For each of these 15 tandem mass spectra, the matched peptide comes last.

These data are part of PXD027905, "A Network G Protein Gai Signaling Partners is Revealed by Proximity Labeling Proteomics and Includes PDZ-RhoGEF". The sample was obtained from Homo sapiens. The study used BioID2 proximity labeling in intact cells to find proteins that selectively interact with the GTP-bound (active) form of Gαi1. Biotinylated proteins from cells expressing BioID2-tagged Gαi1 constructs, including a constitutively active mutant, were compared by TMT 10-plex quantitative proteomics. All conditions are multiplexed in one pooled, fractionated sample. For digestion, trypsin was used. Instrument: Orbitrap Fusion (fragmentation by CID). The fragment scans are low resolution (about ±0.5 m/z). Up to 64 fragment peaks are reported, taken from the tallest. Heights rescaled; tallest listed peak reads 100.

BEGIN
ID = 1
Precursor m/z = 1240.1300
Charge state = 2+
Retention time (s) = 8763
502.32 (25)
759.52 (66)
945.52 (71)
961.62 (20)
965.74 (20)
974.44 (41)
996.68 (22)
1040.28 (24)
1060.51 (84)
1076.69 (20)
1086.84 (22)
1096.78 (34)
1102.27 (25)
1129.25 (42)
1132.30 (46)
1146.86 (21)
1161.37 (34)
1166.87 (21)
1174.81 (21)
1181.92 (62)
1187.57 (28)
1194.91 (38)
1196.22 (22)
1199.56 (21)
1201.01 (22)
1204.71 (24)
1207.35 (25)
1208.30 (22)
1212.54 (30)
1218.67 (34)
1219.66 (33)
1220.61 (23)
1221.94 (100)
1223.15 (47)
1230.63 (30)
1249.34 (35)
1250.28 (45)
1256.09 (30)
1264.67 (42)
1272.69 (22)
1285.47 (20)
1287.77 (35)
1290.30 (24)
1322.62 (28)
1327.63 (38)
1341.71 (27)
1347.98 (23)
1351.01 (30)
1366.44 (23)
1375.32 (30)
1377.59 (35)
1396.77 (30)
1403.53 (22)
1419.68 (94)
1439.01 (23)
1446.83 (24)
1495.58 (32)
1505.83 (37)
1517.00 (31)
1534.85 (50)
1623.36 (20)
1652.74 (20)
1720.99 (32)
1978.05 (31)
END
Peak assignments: y4+ = 502.32; y8+ = 974.44; y11+ = 1272.69; y12+ = 1419.68; y13+ = 1534.85; y15+ = 1720.99; b5+ = 759.52; b7+ = 945.52; b8+ = 1060.51; b9+ = 1207.35; b10+ = 1264.67; b11+ = 1377.59; b12+ = 1505.83; b13+ = 1652.74; b16+ = 1978.05; b9+ M+1 = 1208.30
Interpretation: (tmt)-EALTDADDFGLQFPLDLDVR, high, 90%
Elemental formula: C108[13C]4H172N25[15N]O37
Calculated monoisotopic mass: 2478.2481 Da
Explained intensity: 32%
Cleavages seen: 9 of 19
Measured neutral mass: 2478.245 Da
Residues the ladder does not order: E1-D5, A6-D7, P14-D16, L17-R20

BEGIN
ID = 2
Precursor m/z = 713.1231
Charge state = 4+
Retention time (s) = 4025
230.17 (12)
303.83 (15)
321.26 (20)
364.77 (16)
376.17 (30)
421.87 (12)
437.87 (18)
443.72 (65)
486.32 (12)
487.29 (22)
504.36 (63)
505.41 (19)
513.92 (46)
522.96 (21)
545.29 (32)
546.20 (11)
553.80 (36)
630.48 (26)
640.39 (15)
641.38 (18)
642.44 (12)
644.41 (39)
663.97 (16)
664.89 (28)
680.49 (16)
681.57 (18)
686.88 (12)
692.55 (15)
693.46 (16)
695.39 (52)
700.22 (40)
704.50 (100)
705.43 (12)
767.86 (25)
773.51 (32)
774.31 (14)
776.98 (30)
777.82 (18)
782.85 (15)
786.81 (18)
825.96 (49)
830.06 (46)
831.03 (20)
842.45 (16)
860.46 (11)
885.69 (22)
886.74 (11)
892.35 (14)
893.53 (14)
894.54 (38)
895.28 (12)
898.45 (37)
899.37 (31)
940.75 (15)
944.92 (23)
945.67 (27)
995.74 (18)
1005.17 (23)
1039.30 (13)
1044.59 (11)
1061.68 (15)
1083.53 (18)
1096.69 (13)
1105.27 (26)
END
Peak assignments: y1+ = 376.17; y2+ = 504.36; y3+ = 641.38; y3++ = 321.26; y4++ = 364.77; y5+ = 842.45; y7++ = 664.89; y10++ = 830.06; y10+++ = 553.80; y11++ = 894.54; y12++ = 944.92; y14++ = 1039.30; b3+ = 545.29; b4+ = 644.41; b5+ = 773.51; b6+ = 860.46; b15++ = 1061.68; b16++ = 1105.27; y2-NH3+ = 487.29; b8-H2O+ = 1044.59; y2-H2O+ or y6++ = 486.32; y13++ or b14-H2O++ = 995.74; y2+ M+1 = 505.41; b3+ M+1 = 546.20; b5+ M+1 = 774.31
Interpretation: (tmt)-SEVVESTTESQDK(tmt)ENSHQK(tmt), very high, 99%
Elemental formula: C110[13C]12H200N29[15N]3O45
Calculated monoisotopic mass: 2848.4659 Da
Explained intensity: 39%
Cleavages seen: 13 of 18
Measured neutral mass: 2848.463 Da
Residues the ladder does not order: S1-V3, S10-D12, K13-E14

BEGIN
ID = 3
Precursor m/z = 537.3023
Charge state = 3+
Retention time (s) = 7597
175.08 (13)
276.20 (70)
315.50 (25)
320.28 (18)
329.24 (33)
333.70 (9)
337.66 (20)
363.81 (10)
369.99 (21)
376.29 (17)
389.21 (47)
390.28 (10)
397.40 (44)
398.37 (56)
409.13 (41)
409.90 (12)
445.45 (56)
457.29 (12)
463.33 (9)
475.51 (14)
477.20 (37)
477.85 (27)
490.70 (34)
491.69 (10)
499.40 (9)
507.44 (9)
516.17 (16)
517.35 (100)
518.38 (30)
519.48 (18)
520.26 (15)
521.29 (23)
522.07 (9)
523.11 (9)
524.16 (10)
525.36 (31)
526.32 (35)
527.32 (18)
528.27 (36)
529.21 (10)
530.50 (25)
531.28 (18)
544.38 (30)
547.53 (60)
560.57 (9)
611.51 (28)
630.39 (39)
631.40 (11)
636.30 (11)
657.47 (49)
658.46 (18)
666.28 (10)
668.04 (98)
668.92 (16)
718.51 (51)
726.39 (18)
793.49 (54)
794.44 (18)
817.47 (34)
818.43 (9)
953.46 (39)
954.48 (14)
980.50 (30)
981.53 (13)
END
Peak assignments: y1+ = 175.08; y2+ = 276.20; y3+ = 389.21; y4+ = 517.35; y5+ = 630.39; y6+ = 793.49; y6++ = 397.40; y7+ = 953.46; y7++ = 477.20; b1+ = 329.24; b2+ = 457.29; b3+ = 544.38; b4+ = 657.47; b5+ = 817.47; b5++ = 409.13; b6+ = 980.50; b6++ = 490.70; b7++ = 547.53; b8++ = 611.51; b9++ = 668.04; b10++ = 718.51; b3-H2O+ = 526.32; y3+ M+1 = 390.28; y4+ M+1 = 518.38; y5+ M+1 = 631.40; b4+ M+1 = 658.46; y6+ M+1 = 794.44; b5+ M+1 = 818.43; y7+ M+1 = 954.48; b6+ M+1 = 981.53
Interpretation: (tmt)-VQSLC(cam)YLQLTR, very high, 99%
Elemental formula: C68[13C]4H121N18[15N]O20S
Calculated monoisotopic mass: 1608.8861 Da
Explained intensity: 64%
Cleavages seen: 10 of 10
Measured neutral mass: 1608.885 Da
Residues the ladder does not order: none

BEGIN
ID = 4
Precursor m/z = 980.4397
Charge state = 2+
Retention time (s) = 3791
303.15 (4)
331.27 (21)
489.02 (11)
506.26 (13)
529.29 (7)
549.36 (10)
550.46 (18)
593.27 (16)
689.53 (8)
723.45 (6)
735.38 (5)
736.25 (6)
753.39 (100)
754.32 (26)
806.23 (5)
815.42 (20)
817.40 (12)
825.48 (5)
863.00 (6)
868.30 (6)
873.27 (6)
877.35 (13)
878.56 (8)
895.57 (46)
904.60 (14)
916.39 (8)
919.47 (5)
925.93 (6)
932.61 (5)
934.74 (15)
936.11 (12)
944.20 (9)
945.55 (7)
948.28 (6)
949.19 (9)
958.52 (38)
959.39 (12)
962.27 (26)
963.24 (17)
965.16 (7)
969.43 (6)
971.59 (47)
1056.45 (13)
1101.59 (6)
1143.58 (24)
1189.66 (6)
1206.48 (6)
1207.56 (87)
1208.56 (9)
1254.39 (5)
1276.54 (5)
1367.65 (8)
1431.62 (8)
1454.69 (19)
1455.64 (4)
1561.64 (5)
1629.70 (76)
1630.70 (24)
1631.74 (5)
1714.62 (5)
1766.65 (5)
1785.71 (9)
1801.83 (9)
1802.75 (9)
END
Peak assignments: y4+ = 506.26; y5+ = 593.27; y6+ = 753.39; y7+ = 868.30; y8+ = 969.43; y9+ = 1056.45; y10+ = 1143.58; y12+ = 1431.62; y14+ = 1629.70; y14++ = 815.42; b1+ = 331.27; b3+ = 529.29; b4+ = 689.53; b5+ = 817.40; b6+ = 904.60; b9+ = 1207.56; b10+ = 1367.65; b11+ = 1454.69; b13+ = 1714.62; b14+ = 1785.71; y6-H2O+ = 735.38; y6-NH3+ = 736.25; b9-H2O+ = 1189.66; a1+ = 303.15; parent-H2O++ = 971.59; y6+ M+1 = 754.32; b9+ M+1 = 1208.56; b11+ M+1 = 1455.64; y14+ M+1 = 1630.70
Interpretation: (tmt)-TPTC(cam)QSSTDC(cam)SPYAR, very high, 99%
Elemental formula: C76[13C]4H127N22[15N]O30S2
Calculated monoisotopic mass: 1958.8665 Da
Explained intensity: 62%
Cleavages seen: 12 of 14
Measured neutral mass: 1958.865 Da
Residues the ladder does not order: P2-T3, P12-Y13

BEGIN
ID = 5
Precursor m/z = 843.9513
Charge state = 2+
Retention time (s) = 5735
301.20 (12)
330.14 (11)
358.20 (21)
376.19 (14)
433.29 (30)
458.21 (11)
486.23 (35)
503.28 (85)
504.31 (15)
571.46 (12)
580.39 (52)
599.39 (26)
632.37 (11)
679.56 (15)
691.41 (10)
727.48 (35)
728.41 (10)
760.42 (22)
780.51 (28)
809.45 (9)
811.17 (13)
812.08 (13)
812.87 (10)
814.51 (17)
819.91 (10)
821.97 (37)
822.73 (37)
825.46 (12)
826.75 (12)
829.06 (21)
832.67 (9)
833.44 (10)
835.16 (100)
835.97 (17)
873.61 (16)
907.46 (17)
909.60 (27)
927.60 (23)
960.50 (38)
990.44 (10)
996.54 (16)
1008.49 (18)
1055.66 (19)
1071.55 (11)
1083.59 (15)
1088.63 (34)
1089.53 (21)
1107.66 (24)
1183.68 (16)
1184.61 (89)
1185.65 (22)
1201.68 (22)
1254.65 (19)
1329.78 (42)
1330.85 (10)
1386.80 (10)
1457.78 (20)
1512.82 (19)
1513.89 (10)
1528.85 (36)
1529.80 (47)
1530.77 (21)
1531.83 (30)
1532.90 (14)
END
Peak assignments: y1+ = 376.19; y2+ = 433.29; y3+ = 580.39; y4+ = 679.56; y5+ = 780.51; y6+ = 909.60; y7+ = 996.54; y8+ = 1083.59; y9+ = 1184.61; y11+ = 1386.80; b1+ = 301.20; b3+ = 503.28; b5+ = 691.41; b7+ = 907.46; b8+ = 1008.49; b9+ = 1107.66; b10+ = 1254.65; y1-H2O+ = 358.20; b6-H2O+ = 760.42; b8-H2O+ = 990.44; parent-H2O++ = 835.16; b3+ M+1 = 504.31; y9+ M+1 = 1185.65
Interpretation: (tmt)-ASDTSSETVFGK(tmt), very high, 99%
Elemental formula: C67[13C]8H121N15[15N]2O26
Calculated monoisotopic mass: 1685.8878 Da
Explained intensity: 45%
Cleavages seen: 10 of 11
Measured neutral mass: 1685.888 Da
Residues the ladder does not order: S2-D3

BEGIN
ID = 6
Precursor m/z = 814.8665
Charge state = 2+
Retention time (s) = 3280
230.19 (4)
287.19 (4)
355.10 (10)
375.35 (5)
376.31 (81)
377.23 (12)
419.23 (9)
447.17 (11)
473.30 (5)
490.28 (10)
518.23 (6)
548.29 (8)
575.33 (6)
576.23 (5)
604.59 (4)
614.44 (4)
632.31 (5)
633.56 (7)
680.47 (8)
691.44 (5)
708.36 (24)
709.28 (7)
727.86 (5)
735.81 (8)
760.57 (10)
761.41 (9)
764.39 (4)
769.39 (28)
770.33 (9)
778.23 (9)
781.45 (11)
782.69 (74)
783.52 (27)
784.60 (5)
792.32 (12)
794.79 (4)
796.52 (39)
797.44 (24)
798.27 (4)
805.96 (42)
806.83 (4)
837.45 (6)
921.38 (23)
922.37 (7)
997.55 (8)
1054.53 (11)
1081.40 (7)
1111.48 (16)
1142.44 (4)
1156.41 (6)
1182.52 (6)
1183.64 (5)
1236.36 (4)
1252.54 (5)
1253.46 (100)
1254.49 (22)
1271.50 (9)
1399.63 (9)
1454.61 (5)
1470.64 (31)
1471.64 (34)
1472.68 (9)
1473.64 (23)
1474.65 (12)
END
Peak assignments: y1+ = 376.31; y3+ = 548.29; y4+ = 708.36; y5+ = 837.45; y6+ = 997.55; y7+ = 1054.53; y8+ = 1111.48; y9+ = 1182.52; b1+ = 287.19; b2+ = 447.17; b3+ = 518.23; b4+ = 575.33; b5+ = 632.31; b6+ = 792.32; b7+ = 921.38; b8+ = 1081.40; b10+ = 1253.46; y2-H2O+ = 473.30; y4-NH3+ = 691.44; b5-H2O+ = 614.44; a2+ = 419.23; a3+ = 490.28; a6+ = 764.39; parent-H2O++ = 805.96; y1+ M+1 = 377.23; y4+ M+1 = 709.28; b7+ M+1 = 922.37; y9+ M+1 = 1183.64; b10+ M+1 = 1254.49
Interpretation: (tmt)-GC(cam)AGGC(cam)EC(cam)GDK(tmt), very high, 99%
Elemental formula: C57[13C]8H107N17[15N]2O23S3
Calculated monoisotopic mass: 1627.7158 Da
Explained intensity: 50%
Cleavages seen: 9 of 10
Measured neutral mass: 1627.718 Da
Residues the ladder does not order: G9-D10

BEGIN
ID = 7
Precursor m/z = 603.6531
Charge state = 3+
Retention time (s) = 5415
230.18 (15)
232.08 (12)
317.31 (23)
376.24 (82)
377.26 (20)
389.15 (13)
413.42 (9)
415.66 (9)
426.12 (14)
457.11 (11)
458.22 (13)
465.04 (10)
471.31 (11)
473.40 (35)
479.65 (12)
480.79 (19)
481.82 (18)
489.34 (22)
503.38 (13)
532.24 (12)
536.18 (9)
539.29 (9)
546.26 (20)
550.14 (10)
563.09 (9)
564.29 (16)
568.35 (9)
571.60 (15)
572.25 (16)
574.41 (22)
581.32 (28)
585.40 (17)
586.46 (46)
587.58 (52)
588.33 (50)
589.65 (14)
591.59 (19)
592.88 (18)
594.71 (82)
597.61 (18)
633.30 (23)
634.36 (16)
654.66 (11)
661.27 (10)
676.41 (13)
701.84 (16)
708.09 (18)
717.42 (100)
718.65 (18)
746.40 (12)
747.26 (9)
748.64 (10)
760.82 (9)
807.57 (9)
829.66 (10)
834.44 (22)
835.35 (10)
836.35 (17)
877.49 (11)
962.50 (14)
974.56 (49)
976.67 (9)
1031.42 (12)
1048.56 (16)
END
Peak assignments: y1+ = 376.24; y2+ = 489.34; b3+ = 574.41; b5+ = 834.44; b6+ = 962.50; b10++ = 717.42; y3-H2O+ = 585.40; y3-NH3+ = 586.46; b8-H2O++ = 594.71; b7++ or a3+ = 546.26; y1+ M+1 = 377.26; b5+ M+1 = 835.35
Interpretation: (tmt)-QTDPYQEDNLK(tmt), very high, 99%
Elemental formula: C73[13C]8H127N17[15N]2O27
Calculated monoisotopic mass: 1807.9358 Da
Explained intensity: 35%
Cleavages seen: 5 of 10
Measured neutral mass: 1807.937 Da
Residues the ladder does not order: Q1-D3, P4-Y5, E7-N9

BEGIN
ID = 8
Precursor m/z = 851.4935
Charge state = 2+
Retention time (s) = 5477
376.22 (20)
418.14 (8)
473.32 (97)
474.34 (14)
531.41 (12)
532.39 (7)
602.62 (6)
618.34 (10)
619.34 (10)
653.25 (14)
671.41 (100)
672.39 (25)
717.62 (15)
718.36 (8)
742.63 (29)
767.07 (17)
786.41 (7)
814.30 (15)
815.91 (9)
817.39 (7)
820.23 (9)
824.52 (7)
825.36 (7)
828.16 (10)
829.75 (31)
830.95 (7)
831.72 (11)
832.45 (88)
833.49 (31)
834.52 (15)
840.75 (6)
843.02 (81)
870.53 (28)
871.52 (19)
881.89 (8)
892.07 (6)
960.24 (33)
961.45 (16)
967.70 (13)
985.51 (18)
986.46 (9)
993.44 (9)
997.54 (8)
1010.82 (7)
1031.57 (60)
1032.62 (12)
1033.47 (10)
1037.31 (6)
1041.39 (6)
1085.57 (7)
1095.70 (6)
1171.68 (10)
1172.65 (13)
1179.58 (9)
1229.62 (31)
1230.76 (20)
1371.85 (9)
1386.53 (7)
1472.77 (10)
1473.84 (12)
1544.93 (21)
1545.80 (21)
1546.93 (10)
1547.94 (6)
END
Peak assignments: y1+ = 376.22; y2+ = 473.32; y4+ = 671.41; y6+ = 870.53; y7+ = 985.51; y9+ = 1171.68; y11+ = 1371.85; b2+ = 418.14; b3+ = 531.41; b4+ = 618.34; b6+ = 832.45; b8+ = 1031.57; b10+ = 1229.62; y2+ M+1 = 474.34; y4+ M+1 = 672.39; b6+ M+1 = 833.49; y6+ M+1 = 871.52; y7+ M+1 = 986.46; b8+ M+1 = 1032.62; b10+ M+1 = 1230.76
Interpretation: (tmt)-TSLSVDQAPTPK(tmt), very high, 99%
Elemental formula: C69[13C]8H130N16[15N]2O24
Calculated monoisotopic mass: 1700.9714 Da
Explained intensity: 52%
Cleavages seen: 9 of 11
Measured neutral mass: 1700.972 Da
Residues the ladder does not order: Q7-A8, P9-T10

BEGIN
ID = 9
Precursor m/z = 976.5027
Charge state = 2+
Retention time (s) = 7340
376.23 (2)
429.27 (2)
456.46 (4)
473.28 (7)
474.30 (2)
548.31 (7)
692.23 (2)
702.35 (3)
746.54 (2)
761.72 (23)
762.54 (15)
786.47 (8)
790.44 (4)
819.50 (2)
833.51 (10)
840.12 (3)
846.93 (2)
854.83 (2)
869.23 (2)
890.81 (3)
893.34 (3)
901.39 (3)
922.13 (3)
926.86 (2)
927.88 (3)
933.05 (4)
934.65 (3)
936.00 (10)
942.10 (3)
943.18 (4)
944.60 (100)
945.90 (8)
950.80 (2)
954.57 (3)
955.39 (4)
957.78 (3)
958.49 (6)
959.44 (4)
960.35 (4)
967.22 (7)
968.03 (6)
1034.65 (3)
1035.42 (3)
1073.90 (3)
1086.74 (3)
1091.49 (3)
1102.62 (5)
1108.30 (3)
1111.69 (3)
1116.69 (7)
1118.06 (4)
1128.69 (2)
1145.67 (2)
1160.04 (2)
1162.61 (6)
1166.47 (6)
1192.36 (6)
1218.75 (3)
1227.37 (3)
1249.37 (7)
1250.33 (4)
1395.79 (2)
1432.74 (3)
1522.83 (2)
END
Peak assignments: y6+ = 790.44; y9+ = 1166.47; b2+ = 456.46; b5+ = 786.47; b7+ = 1034.65; b8+ = 1162.61; y7-NH3+ = 901.39; b8-NH3+ = 1145.67
Interpretation: (tmt)-LITNDTFQPEIM(ox)ER, high, 90%
Elemental formula: C82[13C]4H139N20[15N]O28S
Calculated monoisotopic mass: 1950.9924 Da
Explained intensity: 10%
Cleavages seen: 4 of 13
Measured neutral mass: 1950.991 Da
Residues the ladder does not order: L1-I2, T3-D5, T6-F7, P9-R14

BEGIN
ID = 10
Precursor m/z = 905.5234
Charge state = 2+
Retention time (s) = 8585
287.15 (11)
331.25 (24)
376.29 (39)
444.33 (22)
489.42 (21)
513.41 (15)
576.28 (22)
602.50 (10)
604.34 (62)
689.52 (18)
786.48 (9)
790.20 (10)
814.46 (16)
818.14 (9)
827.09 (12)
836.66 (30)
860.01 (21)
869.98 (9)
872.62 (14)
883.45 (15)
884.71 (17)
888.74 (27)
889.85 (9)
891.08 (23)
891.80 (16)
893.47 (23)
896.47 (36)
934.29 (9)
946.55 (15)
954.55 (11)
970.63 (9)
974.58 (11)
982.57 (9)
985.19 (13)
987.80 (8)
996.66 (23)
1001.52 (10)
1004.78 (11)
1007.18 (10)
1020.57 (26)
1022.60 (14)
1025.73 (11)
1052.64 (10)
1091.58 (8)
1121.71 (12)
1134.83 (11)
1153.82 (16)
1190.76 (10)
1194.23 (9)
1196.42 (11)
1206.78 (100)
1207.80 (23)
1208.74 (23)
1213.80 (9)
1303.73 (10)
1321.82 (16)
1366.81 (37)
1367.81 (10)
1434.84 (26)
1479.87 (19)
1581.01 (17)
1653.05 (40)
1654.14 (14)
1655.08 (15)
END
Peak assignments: y1+ = 376.29; y2+ = 489.42; y3+ = 602.50; y4+ = 689.52; y5+ = 836.66; y6+ = 996.66; y8+ = 1206.78; y9+ = 1366.81; y10+ = 1479.87; b1+ = 331.25; b2+ = 444.33; b3+ = 604.34; b5+ = 814.46; b6+ = 974.58; b7+ = 1121.71; b8+ = 1208.74; b9+ = 1321.82; b10+ = 1434.84; b9-H2O+ = 1303.73; a5+ = 786.48; a6+ = 946.55; parent-H2O++ = 896.47; y8+ M+1 = 1207.80; y9+ M+1 = 1367.81
Interpretation: (tmt)-TLC(cam)PLC(cam)FSILK(tmt), very high, 99%
Elemental formula: C77[13C]8H142N16[15N]2O20S2
Calculated monoisotopic mass: 1809.0298 Da
Explained intensity: 52%
Cleavages seen: 9 of 10
Measured neutral mass: 1809.032 Da
Residues the ladder does not order: P4-L5

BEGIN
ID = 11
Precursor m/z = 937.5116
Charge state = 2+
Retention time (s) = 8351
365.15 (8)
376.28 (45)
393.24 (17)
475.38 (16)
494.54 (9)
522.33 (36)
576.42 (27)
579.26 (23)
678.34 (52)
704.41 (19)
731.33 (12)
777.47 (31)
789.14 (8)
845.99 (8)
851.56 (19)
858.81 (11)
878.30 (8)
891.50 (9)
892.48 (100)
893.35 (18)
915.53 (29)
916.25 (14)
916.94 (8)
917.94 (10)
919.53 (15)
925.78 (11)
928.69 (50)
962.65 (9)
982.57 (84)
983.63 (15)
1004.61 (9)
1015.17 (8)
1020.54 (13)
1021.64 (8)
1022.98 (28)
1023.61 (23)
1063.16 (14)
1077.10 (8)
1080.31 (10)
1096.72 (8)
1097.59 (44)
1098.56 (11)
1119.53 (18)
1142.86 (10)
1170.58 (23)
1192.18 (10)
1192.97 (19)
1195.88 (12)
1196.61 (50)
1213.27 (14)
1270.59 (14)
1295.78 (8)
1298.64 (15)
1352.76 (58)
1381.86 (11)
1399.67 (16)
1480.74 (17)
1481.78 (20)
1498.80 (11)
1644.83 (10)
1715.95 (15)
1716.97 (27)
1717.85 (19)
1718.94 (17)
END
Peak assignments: y1+ = 376.28; y2+ = 475.38; y3+ = 576.42; y4+ = 704.41; y5+ = 851.56; y6+ = 982.57; y7+ = 1097.59; y8+ = 1196.61; y9+ = 1295.78; y10+ = 1352.76; y11+ = 1481.78; b1+ = 393.24; b2+ = 522.33; b3+ = 579.26; b4+ = 678.34; b5+ = 777.47; b6+ = 892.48; b7+ = 1023.61; b8+ = 1170.58; b9+ = 1298.64; b10+ = 1399.67; b11+ = 1498.80; b11-H2O+ = 1480.74; a1+ = 365.15; parent-H2O++ = 928.69; b6+ M+1 = 893.35; y6+ M+1 = 983.63; y7+ M+1 = 1098.56
Interpretation: (tmt)-YEGVVDMFQTVK(tmt), very high, 99%
Elemental formula: C80[13C]8H138N16[15N]2O24S
Calculated monoisotopic mass: 1873.0061 Da
Explained intensity: 65%
Cleavages seen: 11 of 11
Measured neutral mass: 1873.009 Da
Residues the ladder does not order: none

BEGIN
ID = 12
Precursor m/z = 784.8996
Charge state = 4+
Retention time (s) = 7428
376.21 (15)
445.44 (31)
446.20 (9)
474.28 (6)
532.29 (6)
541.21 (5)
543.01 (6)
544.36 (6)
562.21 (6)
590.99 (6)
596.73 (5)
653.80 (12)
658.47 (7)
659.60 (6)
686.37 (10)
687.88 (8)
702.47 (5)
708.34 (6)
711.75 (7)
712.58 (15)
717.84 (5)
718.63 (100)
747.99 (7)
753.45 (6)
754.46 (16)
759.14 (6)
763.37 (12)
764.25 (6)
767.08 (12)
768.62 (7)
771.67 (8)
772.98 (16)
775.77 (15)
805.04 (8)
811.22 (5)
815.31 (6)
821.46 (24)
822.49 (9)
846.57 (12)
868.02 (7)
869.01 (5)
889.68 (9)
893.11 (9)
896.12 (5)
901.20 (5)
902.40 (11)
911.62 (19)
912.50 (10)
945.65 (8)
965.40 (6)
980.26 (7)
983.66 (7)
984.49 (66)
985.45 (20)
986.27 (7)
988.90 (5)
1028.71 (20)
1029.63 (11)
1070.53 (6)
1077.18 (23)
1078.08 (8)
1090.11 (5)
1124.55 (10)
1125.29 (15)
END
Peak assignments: y4+ = 532.29; y5+ = 889.68; y5++ = 445.44; y13++ = 868.02; y14++ = 911.62; y15++ = 980.26; y15+++ = 653.80; y16++ = 1028.71; y16+++ = 686.37; y17++ = 1077.18; y17+++ = 718.63; b2+ = 474.28; b4+ = 708.34; b5+ = 821.46; b6+ = 984.49; b12++ = 846.57; b18++ = 1124.55; b11-H2O++ or y18+++ = 772.98; b5+ M+1 = 822.49; b6+ M+1 = 985.45
Interpretation: (tmt)-EDSFLYPPHSC(cam)EEAGLADK(tmt)PLFR, very high, 99%
Elemental formula: C136[13C]8H216N32[15N]2O42S
Calculated monoisotopic mass: 3135.5741 Da
Explained intensity: 55%
Cleavages seen: 11 of 22
Measured neutral mass: 3135.569 Da
Residues the ladder does not order: E1-D2, S3-F4, C11-E12, E13-D18, P20-R23

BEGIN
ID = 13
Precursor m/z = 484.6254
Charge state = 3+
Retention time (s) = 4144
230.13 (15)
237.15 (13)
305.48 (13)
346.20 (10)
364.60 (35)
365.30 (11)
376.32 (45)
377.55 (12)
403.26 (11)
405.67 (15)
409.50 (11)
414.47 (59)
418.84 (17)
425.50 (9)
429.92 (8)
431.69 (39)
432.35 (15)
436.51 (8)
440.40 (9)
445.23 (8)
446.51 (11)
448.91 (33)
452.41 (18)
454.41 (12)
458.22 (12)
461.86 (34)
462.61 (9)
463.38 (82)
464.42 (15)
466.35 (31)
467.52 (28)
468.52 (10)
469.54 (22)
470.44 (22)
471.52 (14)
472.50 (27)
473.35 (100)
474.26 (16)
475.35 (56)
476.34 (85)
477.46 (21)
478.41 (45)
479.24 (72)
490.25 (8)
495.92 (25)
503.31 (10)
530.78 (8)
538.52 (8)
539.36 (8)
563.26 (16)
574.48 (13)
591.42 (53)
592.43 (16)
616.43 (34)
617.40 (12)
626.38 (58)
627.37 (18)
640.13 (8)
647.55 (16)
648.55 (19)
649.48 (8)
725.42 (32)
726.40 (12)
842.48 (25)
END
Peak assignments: y1+ = 376.32; y2+ = 473.35; y5++ = 418.84; b3+ = 503.31; b4+ = 616.43; b6+ = 842.48; b7++ = 490.25; a3+ or y6++ = 475.35; y2+ M+1 = 474.26; b4+ M+1 = 617.40
Interpretation: (tmt)-SSVIPEHPK(tmt), high, 95%
Elemental formula: C60[13C]8H112N14[15N]2O18
Calculated monoisotopic mass: 1450.8550 Da
Explained intensity: 21%
Cleavages seen: 5 of 8
Measured neutral mass: 1450.854 Da
Residues the ladder does not order: S1-V3, P5-E6

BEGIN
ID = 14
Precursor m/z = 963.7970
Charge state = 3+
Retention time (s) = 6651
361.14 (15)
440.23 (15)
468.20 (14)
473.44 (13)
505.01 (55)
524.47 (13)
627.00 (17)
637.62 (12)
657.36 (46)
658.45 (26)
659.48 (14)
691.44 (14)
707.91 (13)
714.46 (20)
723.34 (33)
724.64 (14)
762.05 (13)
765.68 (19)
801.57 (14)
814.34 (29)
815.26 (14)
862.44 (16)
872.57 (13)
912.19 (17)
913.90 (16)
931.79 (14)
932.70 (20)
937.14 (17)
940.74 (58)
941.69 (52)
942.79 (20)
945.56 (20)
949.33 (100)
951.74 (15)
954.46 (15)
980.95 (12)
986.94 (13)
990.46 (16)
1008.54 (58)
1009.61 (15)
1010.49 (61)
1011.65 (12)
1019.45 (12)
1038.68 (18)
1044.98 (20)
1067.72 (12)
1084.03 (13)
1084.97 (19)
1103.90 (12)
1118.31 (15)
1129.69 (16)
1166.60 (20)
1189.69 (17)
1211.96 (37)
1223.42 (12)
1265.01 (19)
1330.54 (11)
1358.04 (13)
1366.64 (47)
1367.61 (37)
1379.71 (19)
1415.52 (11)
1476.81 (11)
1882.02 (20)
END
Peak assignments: y4+ = 468.20; y7+ = 723.34; y8++ = 440.23; y11++ = 627.00; y12++ = 691.44; y21++ = 1265.01; b1+ = 361.14; b2+ = 524.47; b9+ = 1379.71; b15++ = 1084.03; b18++ = 1211.96; b21++ = 1358.04; y8-NH3+ = 862.44; y9++ or b6++ = 505.01; b13-H2O++ or y16-H2O++ = 932.70; y9+ or b6+ = 1008.54; y16+ or b13+ = 1882.02
Interpretation: (tmt)-MYLQQDELEEEEDERGPTPPVR, very high, 99%
Elemental formula: C120[13C]4H194N31[15N]O45S
Calculated monoisotopic mass: 2888.3701 Da
Explained intensity: 28%
Cleavages seen: 9 of 21
Measured neutral mass: 2888.369 Da
Residues the ladder does not order: L3-E9, E12-E14, G16-T18, P19-V21

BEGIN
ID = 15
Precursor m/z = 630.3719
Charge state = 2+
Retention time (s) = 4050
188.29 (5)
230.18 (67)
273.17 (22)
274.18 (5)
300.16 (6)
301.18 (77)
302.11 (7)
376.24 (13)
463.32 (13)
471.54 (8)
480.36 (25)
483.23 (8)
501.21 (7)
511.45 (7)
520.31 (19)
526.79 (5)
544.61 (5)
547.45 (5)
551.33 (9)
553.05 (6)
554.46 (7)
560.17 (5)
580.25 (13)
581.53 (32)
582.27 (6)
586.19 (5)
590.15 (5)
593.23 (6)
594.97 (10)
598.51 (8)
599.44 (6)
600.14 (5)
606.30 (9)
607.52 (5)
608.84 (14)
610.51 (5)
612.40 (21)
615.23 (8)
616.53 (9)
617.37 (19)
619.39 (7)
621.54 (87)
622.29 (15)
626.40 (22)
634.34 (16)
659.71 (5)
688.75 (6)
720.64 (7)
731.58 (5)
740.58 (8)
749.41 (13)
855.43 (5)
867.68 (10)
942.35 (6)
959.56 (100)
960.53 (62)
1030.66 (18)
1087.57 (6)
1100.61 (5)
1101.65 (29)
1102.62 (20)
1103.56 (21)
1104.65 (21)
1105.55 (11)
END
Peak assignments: y1+ = 376.24; y2+ = 463.32; y3+ = 520.31; y4+ = 634.34; y5+ = 749.41; y7+ = 959.56; y7++ = 480.36; b1+ = 301.18; b3+ = 511.45; b4+ = 626.40; y4-NH3+ = 617.37; a1+ = 273.17; a3+ = 483.23; parent-H2O++ = 621.54; y7+ M+1 = 960.53
Interpretation: (tmt)-APIDNGSK(tmt), very high, 99%
Elemental formula: C49[13C]8H96N12[15N]2O17
Calculated monoisotopic mass: 1258.7287 Da
Explained intensity: 49%
Cleavages seen: 6 of 7
Measured neutral mass: 1258.729 Da
Residues the ladder does not order: P2-I3